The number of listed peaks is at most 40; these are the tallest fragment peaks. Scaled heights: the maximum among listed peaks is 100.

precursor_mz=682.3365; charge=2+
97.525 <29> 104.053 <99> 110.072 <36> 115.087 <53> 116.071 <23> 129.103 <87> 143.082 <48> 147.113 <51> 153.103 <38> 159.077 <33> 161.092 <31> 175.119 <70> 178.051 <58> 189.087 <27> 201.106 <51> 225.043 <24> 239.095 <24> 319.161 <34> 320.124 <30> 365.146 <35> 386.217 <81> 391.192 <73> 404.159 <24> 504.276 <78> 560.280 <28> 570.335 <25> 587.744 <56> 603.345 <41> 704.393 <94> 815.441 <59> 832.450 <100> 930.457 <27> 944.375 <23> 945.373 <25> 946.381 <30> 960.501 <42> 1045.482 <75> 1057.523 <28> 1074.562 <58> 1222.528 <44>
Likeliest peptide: TGMNQQTVLSER
How sure: 99%
Alternatives: none
Modified residues: none
Monoisotopic mass: 1362.6562 Da
Share of listed intensity explained: 39%
Bonds covered: 9 of 11
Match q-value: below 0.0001
Order taken from the database: T1-G2, S10-E11
Peak identities:
97.525 <29> [?] 104.053 <99> [imm. M] 110.072 <36> [?] 115.087 <53> [?] 116.071 <23> [?] 129.103 <87> [?] 143.082 <48> [?] 147.113 <51> [?] 153.103 <38> [?] 159.077 <33> [b2] 161.092 <31> [?] 175.119 <70> [y1] 178.051 <58> [?] 189.087 <27> [?] 201.106 <51> [?] 225.043 <24> [?] 239.095 <24> [?] 319.161 <34> [?] 320.124 <30> [?] 365.146 <35> [?] 386.217 <81> [?] 391.192 <73> [y3] 404.159 <24> [b4] 504.276 <78> [y4] 560.280 <28> [?] 570.335 <25> [?] 587.744 <56> [?] 603.345 <41> [y5] 704.393 <94> [y6] 815.441 <59> [?] 832.450 <100> [y7] 930.457 <27> [?] 944.375 <23> [?] 945.373 <25> [?] 946.381 <30> [?] 960.501 <42> [y8] 1045.482 <75> [?] 1057.523 <28> [y9-NH3] 1074.562 <58> [y9] 1222.528 <44> [?]

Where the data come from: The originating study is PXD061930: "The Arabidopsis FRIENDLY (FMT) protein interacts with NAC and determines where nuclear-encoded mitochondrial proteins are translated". The sample derives from Arabidopsis thaliana. The sample: material: seedlings; time: 8 days growth, 6 h biotin labelling; medium: liquid medium; extract: streptavidin-purified biotinylated proteins, on-bead trypsin digest. Protein cleavage by trypsin. Acquisition instrument: Q Exactive Plus.